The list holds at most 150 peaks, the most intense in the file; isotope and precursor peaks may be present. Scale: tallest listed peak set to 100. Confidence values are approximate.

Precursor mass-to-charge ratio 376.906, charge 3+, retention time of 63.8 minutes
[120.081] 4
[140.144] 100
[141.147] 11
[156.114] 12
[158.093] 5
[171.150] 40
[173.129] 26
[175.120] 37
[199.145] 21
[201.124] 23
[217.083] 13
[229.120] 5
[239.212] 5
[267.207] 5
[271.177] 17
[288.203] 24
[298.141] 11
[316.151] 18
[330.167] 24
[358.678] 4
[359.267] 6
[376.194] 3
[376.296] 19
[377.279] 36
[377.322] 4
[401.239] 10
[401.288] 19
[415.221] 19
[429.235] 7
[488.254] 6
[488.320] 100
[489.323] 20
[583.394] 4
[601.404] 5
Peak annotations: y1 at 175.120; y2 at 288.203; y3 at 401.288; y4 at 488.320; y5 at 601.404; b2 at 199.145; b4 at 415.221; y1-NH3 at 158.093; y2-NH3 at 271.177; y5-H2O at 583.394; a2 at 171.150; internal VT-CO at 173.129; internal VT at 201.124; internal TD at 217.083; internal DL at 229.120; internal VTD-H2O at 298.141; internal VTD at 316.151; internal TDL at 330.167; internal VTDL at 429.235; y4 isotope at 489.323
Match: VVTDLISLIR (confidence 0.99)
Mods: none; Theoretical neutral mass: 1127.6914 Da; Intensity explained: 66%; Protein match: Coilin (COIL, P38432); Location: 37-46; Species: Homo sapiens; Precursor neutral mass: 1127.696 Da

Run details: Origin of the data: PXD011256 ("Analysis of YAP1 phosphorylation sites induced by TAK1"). This sample is of Homo sapiens origin. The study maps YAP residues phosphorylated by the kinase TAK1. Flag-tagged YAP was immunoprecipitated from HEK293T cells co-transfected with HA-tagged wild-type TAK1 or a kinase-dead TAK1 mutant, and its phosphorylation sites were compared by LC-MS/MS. Conditions of this sample: strain: HEK293T; material: cells; genotype: Flag-YAP with HA-TAK1 overexpression; extract: anti-Flag immunoprecipitate (YAP). The peptides result from digestion with trypsin. MS2 spectra: HCD, acquired on LTQ Orbitrap Elite.